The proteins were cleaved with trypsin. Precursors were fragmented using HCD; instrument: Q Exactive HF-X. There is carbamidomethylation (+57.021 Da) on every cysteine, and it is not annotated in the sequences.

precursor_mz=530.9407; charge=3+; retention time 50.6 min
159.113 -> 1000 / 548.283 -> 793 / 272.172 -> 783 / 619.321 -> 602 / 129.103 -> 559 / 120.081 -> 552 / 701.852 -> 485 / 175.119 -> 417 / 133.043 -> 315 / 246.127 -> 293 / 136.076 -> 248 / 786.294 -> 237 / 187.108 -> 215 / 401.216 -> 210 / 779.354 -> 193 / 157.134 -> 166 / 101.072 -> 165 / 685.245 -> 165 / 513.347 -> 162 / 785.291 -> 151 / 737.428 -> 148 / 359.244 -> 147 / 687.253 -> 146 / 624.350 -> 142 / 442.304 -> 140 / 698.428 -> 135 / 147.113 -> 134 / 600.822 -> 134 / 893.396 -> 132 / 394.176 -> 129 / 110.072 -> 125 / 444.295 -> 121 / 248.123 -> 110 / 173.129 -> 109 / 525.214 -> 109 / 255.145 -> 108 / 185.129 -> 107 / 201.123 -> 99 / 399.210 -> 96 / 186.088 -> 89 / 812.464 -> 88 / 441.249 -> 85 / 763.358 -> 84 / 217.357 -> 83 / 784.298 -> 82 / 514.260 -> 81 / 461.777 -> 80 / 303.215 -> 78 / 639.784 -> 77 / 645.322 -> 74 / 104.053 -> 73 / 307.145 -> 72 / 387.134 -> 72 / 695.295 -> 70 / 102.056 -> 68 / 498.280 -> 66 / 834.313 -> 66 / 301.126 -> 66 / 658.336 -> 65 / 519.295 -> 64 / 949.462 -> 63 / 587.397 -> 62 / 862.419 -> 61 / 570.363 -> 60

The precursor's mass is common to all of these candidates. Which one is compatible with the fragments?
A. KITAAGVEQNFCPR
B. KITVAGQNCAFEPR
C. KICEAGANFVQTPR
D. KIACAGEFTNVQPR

Option B. Matched b and y ions per candidate: 2 for A, 11 for B, 2 for C and 2 for D.

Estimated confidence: 0.99
Labelled peaks:
Imm-Q 101.072
Imm-E 102.056
Imm-F 120.081
Imm-C(cam) 133.043
y1 175.119
y2-NH3 255.145
y2 272.172
y3 401.216
b4 442.304
y4 548.283
b6 570.363
y5 619.321
b7 698.428
y6 779.354
b8 812.464
y7 893.396